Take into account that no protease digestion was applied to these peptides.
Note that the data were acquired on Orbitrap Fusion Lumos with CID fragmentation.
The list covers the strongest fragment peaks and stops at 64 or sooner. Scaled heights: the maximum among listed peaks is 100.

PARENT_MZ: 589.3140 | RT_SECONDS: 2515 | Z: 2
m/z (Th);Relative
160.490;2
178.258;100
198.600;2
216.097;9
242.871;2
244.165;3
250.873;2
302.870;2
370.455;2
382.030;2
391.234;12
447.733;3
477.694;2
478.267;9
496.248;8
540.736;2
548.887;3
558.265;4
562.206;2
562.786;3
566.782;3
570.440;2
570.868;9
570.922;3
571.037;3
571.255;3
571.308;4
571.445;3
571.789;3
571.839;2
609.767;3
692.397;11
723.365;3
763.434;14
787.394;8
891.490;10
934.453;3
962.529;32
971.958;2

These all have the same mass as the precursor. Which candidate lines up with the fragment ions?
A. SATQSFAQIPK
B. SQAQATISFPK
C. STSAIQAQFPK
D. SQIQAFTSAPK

B: SQAQATISFPK.

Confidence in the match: 99%
Annotated peaks: y2 at 244.165; y3 at 391.234; y4 at 478.267; y6 at 692.397; y7 at 763.434; y8 at 891.490; y9 at 962.529; b2 at 216.097; b8 at 787.394; b9 at 934.453